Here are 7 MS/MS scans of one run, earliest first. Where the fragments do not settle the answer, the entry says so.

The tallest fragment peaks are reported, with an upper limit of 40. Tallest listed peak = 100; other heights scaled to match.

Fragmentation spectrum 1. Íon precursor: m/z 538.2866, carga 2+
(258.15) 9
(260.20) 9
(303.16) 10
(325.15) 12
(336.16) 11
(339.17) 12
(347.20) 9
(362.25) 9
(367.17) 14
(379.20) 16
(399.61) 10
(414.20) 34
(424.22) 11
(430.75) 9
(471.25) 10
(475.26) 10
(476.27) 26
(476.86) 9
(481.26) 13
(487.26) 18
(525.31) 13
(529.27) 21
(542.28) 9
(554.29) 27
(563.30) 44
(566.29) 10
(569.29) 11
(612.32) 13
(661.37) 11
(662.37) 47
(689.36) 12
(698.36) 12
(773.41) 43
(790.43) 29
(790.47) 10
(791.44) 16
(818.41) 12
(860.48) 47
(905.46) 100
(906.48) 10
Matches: {"[Carbamidomethyl]-LDQVSSEIK": "medium"}
Fragment annotation: y2 = 260.20, y4 = 476.27, y5 = 563.30, y6 = 662.37, y7 = 790.43, y8 = 905.46, b3 = 414.20, y7-NH3 = 773.41, a2 = 258.15

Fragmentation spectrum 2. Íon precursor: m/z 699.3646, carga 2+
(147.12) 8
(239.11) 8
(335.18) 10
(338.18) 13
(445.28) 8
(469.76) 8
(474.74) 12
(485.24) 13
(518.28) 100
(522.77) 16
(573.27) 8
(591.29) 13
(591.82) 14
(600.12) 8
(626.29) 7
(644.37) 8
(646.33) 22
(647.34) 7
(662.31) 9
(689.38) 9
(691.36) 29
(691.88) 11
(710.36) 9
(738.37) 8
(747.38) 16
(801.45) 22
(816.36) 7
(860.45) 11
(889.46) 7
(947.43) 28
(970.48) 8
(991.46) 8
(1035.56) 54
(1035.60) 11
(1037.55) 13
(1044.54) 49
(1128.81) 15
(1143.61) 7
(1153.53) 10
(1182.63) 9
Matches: {"[Carbamidomethyl]-SAFPHLQDAQVK": "medium"}
Fragment annotation: y4 = 445.28, y7 = 801.45, y8 2+ = 469.76, y9 = 1035.56, y9 2+ = 518.28, y10 = 1182.63, y10 2+ = 591.82, b6 = 710.36, a3 = 335.18, int PHLQD = 591.29

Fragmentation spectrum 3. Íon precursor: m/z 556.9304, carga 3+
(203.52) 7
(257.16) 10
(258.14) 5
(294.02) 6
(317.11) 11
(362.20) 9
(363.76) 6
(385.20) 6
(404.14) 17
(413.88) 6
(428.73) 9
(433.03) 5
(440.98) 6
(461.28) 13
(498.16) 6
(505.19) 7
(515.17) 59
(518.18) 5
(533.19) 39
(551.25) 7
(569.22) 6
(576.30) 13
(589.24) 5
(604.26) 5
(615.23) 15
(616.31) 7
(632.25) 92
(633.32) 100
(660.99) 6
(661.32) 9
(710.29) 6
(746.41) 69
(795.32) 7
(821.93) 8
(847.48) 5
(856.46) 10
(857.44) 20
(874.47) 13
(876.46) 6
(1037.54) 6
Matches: {"[Carbamidomethyl]-SGDSEVYQLGDVSQK": "medium"}
Fragment annotation: y3 = 362.20, y4 = 461.28, y5 = 576.30, y6 = 633.32, y7 = 746.41, y8 = 874.47, y9 = 1037.54, b3 = 317.11, b4 = 404.14, b5 = 533.19, b6 = 632.25, b7 = 795.32, y2-H2O = 257.16, y2-NH3 = 258.14, y8-H2O = 856.46, y8-NH3 = 857.44, y8-H2O 2+ = 428.73, b5-H2O = 515.17, a5 = 505.19, a6 = 604.26, parent-NH3 3+ = 551.25

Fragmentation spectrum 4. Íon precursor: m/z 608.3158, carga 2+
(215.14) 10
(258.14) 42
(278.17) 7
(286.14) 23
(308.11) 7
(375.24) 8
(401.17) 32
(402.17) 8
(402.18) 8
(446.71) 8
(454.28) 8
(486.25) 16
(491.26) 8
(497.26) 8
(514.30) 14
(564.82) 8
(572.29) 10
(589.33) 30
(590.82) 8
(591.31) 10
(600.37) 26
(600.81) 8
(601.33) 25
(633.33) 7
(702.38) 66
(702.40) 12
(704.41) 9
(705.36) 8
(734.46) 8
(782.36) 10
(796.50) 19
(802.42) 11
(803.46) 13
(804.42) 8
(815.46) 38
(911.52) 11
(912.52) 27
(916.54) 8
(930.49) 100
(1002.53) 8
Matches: {"[Carbamidomethyl]-DLDITSPELR": "low", "D[Carbamidomethyl]LDITSPELR": "very low"}
The doubt is over which residue is modified.
Fragment annotation under the best match: y4 = 514.30, y5 = 601.33, y6 = 702.38, y7 = 815.46, y8 = 930.49, b2 = 286.14, b3 = 401.17, a2 = 258.14, int IT = 215.14

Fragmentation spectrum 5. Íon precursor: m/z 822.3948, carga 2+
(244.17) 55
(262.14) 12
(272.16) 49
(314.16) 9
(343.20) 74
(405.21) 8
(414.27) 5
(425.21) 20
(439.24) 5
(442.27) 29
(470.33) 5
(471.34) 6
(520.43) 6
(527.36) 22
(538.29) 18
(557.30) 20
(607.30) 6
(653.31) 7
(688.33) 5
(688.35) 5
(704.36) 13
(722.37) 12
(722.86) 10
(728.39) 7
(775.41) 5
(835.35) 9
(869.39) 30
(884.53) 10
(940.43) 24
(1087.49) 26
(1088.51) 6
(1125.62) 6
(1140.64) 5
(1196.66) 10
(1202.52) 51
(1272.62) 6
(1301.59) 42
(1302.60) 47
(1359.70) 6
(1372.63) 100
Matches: {"[Carbamidomethyl]-TIAVDFASEDIYDK": "medium"}
Fragment annotation: y2 = 262.14, y3 = 425.21, y4 = 538.29, y5 = 653.31, y7 = 869.39, y8 = 940.43, y9 = 1087.49, y10 = 1202.52, y11 = 1301.59, y12 = 1372.63, b2 = 272.16, b3 = 343.20, b4 = 442.27, b5 = 557.30, b6 = 704.36, b7 = 775.41, a2 = 244.17, a4 = 414.27, y11 isotope = 1302.60

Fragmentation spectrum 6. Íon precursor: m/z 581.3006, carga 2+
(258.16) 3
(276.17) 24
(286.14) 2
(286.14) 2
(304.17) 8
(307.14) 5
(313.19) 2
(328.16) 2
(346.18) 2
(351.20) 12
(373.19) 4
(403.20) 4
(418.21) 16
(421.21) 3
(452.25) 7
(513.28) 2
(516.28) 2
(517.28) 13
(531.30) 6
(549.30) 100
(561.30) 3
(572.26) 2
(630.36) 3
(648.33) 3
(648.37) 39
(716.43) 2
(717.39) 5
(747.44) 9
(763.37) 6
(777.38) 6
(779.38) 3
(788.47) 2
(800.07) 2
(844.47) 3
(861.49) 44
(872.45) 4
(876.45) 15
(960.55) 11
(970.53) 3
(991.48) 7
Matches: {"[Carbamidomethyl]-IDVEDILC[Carbamidomethyl]K": "low"}
Fragment annotation: y2 = 307.14, y5 = 648.33, y6 = 777.38, y7 = 876.45, y8 = 991.48, b2 = 286.14, y3-NH3 = 403.20, y4-NH3 = 516.28

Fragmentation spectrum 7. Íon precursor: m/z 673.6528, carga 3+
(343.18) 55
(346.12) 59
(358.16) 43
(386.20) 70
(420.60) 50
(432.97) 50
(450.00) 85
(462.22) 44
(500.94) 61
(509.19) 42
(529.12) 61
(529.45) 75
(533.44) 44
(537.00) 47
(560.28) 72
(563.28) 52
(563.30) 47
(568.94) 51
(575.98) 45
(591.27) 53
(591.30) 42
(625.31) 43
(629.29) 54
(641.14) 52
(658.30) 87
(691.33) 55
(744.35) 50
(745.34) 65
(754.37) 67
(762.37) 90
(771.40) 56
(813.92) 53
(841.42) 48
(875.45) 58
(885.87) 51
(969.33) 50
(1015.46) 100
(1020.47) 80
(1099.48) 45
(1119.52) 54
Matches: {"[Carbamidomethyl]-TQLEELEDELQATEDAK": "low", "TQLE[Carbamidomethyl]ELEDELQATEDAK": "very low", "TQLEE[Carbamidomethyl]LEDELQATEDAK": "very low"}
The doubt is over which residue is modified.
Fragment annotation under the best match: y4 = 462.22, y5 = 563.28, y7 = 762.37, y8 = 875.45, y10 = 1119.52, b5 = 658.30, b6 = 771.40, b8 = 1015.46, y7-H2O = 744.35, y7-NH3 = 745.34, b6-NH3 = 754.37, int LED = 358.16

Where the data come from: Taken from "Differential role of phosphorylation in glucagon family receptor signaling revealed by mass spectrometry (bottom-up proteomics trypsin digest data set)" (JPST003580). The sample under study is from Homo sapiens. The sample: strain: FreeStyle 293-F; material: cells; treatment: glucagon (1-29); dose: 1 µM; time: 10 min. Proteolytic enzyme: trypsin.